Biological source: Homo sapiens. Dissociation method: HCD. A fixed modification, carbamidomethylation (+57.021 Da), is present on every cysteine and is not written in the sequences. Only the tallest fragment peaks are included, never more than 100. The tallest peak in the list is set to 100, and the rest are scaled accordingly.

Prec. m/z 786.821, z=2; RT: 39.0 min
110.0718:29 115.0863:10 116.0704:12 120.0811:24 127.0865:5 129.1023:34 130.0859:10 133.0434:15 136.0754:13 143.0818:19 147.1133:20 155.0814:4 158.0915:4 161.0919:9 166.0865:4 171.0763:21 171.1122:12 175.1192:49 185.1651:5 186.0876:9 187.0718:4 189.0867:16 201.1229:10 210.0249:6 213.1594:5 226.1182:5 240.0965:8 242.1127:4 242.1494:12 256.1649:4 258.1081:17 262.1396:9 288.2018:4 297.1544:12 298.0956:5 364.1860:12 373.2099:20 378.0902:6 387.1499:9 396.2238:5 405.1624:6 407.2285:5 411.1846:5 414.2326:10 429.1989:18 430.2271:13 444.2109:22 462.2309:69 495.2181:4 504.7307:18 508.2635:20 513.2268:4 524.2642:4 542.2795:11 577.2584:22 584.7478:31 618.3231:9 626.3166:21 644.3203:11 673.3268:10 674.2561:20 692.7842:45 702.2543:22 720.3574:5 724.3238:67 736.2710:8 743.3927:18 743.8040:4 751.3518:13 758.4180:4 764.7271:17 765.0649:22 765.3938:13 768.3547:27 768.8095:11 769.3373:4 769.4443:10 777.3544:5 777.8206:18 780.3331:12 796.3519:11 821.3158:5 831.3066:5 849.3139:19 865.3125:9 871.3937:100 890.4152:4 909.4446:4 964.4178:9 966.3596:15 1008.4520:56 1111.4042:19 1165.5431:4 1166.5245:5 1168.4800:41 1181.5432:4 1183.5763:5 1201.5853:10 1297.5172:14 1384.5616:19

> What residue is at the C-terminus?
R, that is, arginine.

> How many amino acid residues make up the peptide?
Peptide length = 13 residues.

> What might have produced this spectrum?
STSECHFFN[Deamidated]GTER
Est. probability: 0.99

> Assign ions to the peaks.
- 175.12: y1 +R
- 462.23: y4 +GTE
- 577.26: y5 +N[Deamidated]
- 724.32: y6 +F
- 871.39: y7 +F
- 1008.45: y8 +H
- 504.73: y8++
- 1168.48: y9 +C
- 584.75: y9++
- 1297.52: y10 +E
- 1384.56: y11 +S
- 692.78: y11++
- 189.09: b2 +ST
- 405.16: b4 +SE
- 702.25: b6 +CH
- 849.31: b7 +F
- 1111.40: b9 +FN[Deamidated]
- 158.09: y1-NH3
- 171.08: b2-H2O
- 258.11: b3-H2O
- 387.15: b4-H2O
- 831.31: b7-H2O
- 161.09: a2
- 674.26: a6
- 777.82: p-H2O++
- 298.10: int(CH)
- 110.07: H immonium
- 120.08: F immonium
- 133.04: C(cam) immonium